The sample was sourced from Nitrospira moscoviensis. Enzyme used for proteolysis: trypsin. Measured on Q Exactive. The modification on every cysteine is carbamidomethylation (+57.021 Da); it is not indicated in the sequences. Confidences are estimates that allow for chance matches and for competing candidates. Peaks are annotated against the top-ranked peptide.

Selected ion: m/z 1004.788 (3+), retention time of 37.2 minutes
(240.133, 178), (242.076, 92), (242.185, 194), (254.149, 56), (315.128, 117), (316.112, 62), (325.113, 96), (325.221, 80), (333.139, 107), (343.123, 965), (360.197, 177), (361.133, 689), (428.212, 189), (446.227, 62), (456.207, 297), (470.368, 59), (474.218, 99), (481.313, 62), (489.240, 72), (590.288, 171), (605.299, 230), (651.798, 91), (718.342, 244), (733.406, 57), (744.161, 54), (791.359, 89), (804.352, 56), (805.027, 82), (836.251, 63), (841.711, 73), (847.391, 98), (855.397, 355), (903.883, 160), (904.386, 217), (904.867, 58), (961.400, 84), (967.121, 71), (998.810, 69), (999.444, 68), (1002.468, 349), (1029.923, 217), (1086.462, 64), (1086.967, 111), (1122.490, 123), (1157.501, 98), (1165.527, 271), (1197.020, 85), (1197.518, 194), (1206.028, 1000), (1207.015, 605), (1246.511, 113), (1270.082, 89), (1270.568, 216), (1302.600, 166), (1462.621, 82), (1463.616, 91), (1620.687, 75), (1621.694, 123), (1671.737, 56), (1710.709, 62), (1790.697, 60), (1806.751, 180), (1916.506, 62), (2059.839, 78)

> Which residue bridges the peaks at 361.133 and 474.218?
The gap amounts to 113.085; the matching residue is leucine or isoleucine (L/I) at residue mass 113.084.

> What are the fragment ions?
360.197 y3 +NAR
489.240 y4 +E
590.288 y5 +T
718.342 y6 +Q
855.397 y7 +H
1002.468 y8 +F
1165.527 y9 +Y
1302.600 y10 +H
651.798 y10^2+
1462.621 y11 +C
1620.687 y13 +GT
1806.751 y15 +GE
903.883 y15^2+
961.400 y16^2+ +N(deam)
1029.923 y17^2+ +H
1086.462 y18^2+ +I
1157.501 y20^2+ +AA
1206.028 y21^2+ +P
1270.082 y22^2+ +K
361.133 b4
474.218 b5 +I
1197.020 y21-H2O^2+
1197.518 y21-NH3^2+
242.076 b3-H2O
343.123 b4-H2O
456.207 b5-H2O
333.139 a4
240.133 int PAA
242.185 int IK
315.128 int ENA
605.299 int PAAIHN(deam)
904.386 y15^2+ iso1
1086.967 y18^2+ iso1
1463.616 y11 iso1
1621.694 y13 iso1

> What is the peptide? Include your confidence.
1. DSGTIKPAAIHN(deam)GEGTCHYFHQTENAR, confident, 99%

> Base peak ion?
The peak at m/z 1206.028 is y21^2+: the last 21 residues (PAAIHNGEGTCHYFHQTENAR), charge 2+.

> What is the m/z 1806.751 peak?
Peak m/z 1806.751 -> y15: the last 15 residues (GEGTCHYFHQTENAR), charge 1+.

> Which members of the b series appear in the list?
b4 and b5.

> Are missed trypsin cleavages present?
The peptide contains none.